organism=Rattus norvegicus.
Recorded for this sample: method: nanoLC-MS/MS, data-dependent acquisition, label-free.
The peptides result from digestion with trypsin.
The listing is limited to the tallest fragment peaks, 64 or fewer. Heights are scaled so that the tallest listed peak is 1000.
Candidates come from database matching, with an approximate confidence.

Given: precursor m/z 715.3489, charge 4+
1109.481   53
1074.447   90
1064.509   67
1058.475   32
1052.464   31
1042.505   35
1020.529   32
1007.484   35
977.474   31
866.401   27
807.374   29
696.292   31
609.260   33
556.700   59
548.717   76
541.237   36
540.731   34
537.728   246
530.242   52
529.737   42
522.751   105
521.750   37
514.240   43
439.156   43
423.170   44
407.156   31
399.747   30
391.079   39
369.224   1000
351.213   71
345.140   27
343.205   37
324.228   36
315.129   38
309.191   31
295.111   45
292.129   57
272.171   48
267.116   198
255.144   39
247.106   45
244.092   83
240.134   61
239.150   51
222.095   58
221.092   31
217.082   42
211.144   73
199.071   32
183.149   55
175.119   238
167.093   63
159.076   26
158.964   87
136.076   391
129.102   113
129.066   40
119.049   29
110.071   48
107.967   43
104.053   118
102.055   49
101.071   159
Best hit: MYQKPIIQSEYGADAVSGLH[Carbamidomethyl]EDPPR, very low, 35%
Observed mass: 2857.366 Da
Interpreted peaks:
101.071  imm Q
102.055  imm E
104.053  imm M
110.071  imm H
129.066  internal-GA
136.076  imm Y
175.119  y1
183.149  internal-PI-CO
199.071  internal-SE-H2O
211.144  internal-PI
217.082  internal-SE
221.092  internal-YG
244.092  internal-GAD
255.144  y2-NH3
267.116  a2
272.171  y2
292.129  internal-YQ
295.111  b2
315.129  internal-GADA
324.228  internal-PII
345.140  internal-QSE
351.213  y3-H2O
369.224  y3
407.156  internal-YGAD
423.170  b3
439.156  internal-H[Carbamidomethyl]ED
807.374  y6
977.474  y8
1064.509  y9